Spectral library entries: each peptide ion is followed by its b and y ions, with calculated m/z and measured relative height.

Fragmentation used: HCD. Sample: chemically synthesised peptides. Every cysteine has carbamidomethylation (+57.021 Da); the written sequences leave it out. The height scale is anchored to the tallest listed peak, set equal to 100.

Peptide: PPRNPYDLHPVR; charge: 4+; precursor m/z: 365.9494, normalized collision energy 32
175.119 27 y1
186.124 13 y3(2+)
233.132 5 b4(2+)
254.653 13 y4(2+)
274.187 14 y2
311.195 4 y5(2+)
363.190 1 b6(2+)
371.240 100 y3
420.704 22 b7(2+)
450.240 1 y7(2+)
455.246 7 y11(3+)
465.257 4 b4
508.299 11 y4
621.383 4 y5
736.410 4 y6
840.400 10 b7
953.484 1 b8

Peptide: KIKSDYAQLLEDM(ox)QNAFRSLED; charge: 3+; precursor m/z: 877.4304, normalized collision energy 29
134.045 19 y1
242.186 31 b2
263.087 39 y2
467.753 61 b8(2+)
524.295 89 b9(2+)
572.340 44 b5
580.837 58 b10(2+)
619.305 86 y5
645.359 39 b11(2+)
702.872 25 b12(2+)
735.404 19 b6
766.373 67 y6
806.441 36 b7
837.410 94 y7
840.419 61 b14(2+)
932.959 42 b16(2+)
934.499 81 b8
951.453 100 y8
1047.583 78 b9
1079.512 61 y9
1084.544 36 b18(2+)
1160.667 36 b10
1184.602 28 b20(2+)
1341.574 33 y11
1470.617 25 y12

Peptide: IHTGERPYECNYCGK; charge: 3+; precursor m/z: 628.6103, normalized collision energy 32
147.113 7 y1
204.134 18 y2
251.150 61 b2
352.198 6 b3
364.165 16 y3
527.228 5 y4
595.734 2 y9(2+)
622.280 2 b10(2+)
641.271 3 y5
673.784 3 y10(2+)
679.301 3 b11(2+)
738.306 2 y11(2+)
766.816 21 y12(2+)
801.302 5 y6
817.340 100 y13(2+)
885.870 6 y14(2+)
930.344 1 y7
1190.460 4 y9

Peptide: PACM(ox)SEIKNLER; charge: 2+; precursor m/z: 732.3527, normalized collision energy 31
169.097 27 b2
175.119 41 y1
304.162 14 y2
329.128 50 b3
417.246 17 y3
476.163 16 b4
494.775 5 y8(2+)
531.289 39 y4
563.195 5 b5
568.292 9 y9(2+)
580.776 2 b10(2+)
648.308 100 y10(2+)
659.383 54 y5
683.826 65 y11(2+)
692.238 15 b6
772.468 43 y6
805.322 11 b7
901.510 26 y7
988.542 67 y8
1135.578 24 y9
1289.586 6 b11
1295.608 17 y10
1366.645 9 y11

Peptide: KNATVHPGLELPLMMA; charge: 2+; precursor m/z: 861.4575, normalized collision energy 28
221.095 23 y2
352.136 17 y3
514.298 8 b5
524.283 8 b10(2+)
562.273 39 y5
580.825 30 b11(2+)
629.351 34 b12(2+)
651.357 44 b6
675.357 7 y6
685.893 81 b13(2+)
748.410 3 b7
751.413 100 b14(2+)
805.432 4 b8
816.934 51 b15(2+)
918.516 6 b9
1047.558 14 b10
1071.558 13 y10
1160.642 39 b11
1208.617 6 y11
1370.779 9 b13
1408.733 3 y13
1501.820 3 b14

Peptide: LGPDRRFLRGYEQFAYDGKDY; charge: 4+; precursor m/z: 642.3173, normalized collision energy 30
182.081 15 y1
297.108 32 y2
348.201 3 b6(2+)
383.193 12 b4
416.180 3 y7(2+)
425.203 6 y3
482.225 18 y4
487.597 12 b12(3+)
530.283 18 b13(3+)
579.306 29 b14(3+)
602.985 47 b15(3+)
657.339 18 b16(3+)
695.682 100 b17(3+)
714.689 56 b18(3+)
728.692 12 y17(3+)
730.891 3 b12(2+)
757.387 38 b19(3+)
760.315 9 y6
794.921 6 b13(2+)
795.729 12 b20(3+)
831.352 3 y7
868.455 3 b14(2+)
903.974 6 b15(2+)

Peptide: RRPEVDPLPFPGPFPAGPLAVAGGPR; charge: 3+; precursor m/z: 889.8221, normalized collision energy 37
157.108 1 b2(2+)
175.119 2 y1
270.156 5 b4(2+)
272.172 1 y2
313.210 6 b2
319.690 1 b5(2+)
329.193 2 y3
377.204 100 b6(2+)
386.215 4 y4
419.251 2 y9(2+)
425.730 9 b7(2+)
457.252 6 y5
482.272 14 b8(2+)
483.280 1 y11(2+)
530.799 11 b9(2+)
531.806 16 y12(2+)
539.305 4 b4
556.320 5 y6
604.333 11 b10(2+)
605.341 4 y13(2+)
627.357 6 y7
638.373 3 b5
652.859 3 b11(2+)
653.867 2 y14(2+)
681.370 5 b12(2+)
682.378 2 y15(2+)
729.896 2 b13(2+)
730.904 23 y16(2+)
740.441 2 y8
753.400 38 b6
803.430 3 b14(2+)
804.438 3 y17(2+)
837.494 11 y9
850.453 1 b7
852.965 2 y18(2+)
887.475 1 b16(2+)
894.516 18 y10
915.986 2 b17(2+)
958.033 2 y20(2+)
963.537 6 b8
965.553 9 y11
1056.573 1 b20(2+)
1062.605 50 y12
1207.658 4 b10
1209.674 6 y13
1306.727 7 y14
1363.748 9 y15
1460.801 17 y16
1607.869 3 y17
1704.922 3 y18
1915.059 4 y20

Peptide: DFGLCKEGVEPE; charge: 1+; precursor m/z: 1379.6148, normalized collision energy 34
148.060 2 y1
245.113 15 y2
263.103 21 b2
320.124 100 b3
433.208 59 b4
593.239 35 b5
721.334 13 b6
787.383 21 y7
850.376 82 b7
907.398 48 b8
947.414 10 y8
1006.466 44 b9
1117.519 12 y10
1135.509 40 b10
1264.588 3 y11

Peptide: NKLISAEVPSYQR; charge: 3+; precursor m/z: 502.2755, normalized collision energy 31
175.119 5 y1
243.145 3 b2
303.178 2 y2
325.666 50 y5(2+)
356.229 3 b3
378.716 2 b7(2+)
466.241 8 y3
469.313 5 b4
553.273 25 y4
556.345 3 b5
627.382 7 b6
650.326 100 y5
749.394 4 y6
756.425 34 b7
855.493 5 b8

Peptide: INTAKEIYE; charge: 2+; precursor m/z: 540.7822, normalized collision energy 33
148.060 100 y1
228.134 68 b2
311.124 81 y2
329.182 27 b3
400.219 8 b4
424.208 4 y3
528.314 7 b5
657.357 82 b6
681.345 32 y5
752.383 28 y6
770.441 38 b7
853.430 36 y7
933.504 7 b8
967.473 25 y8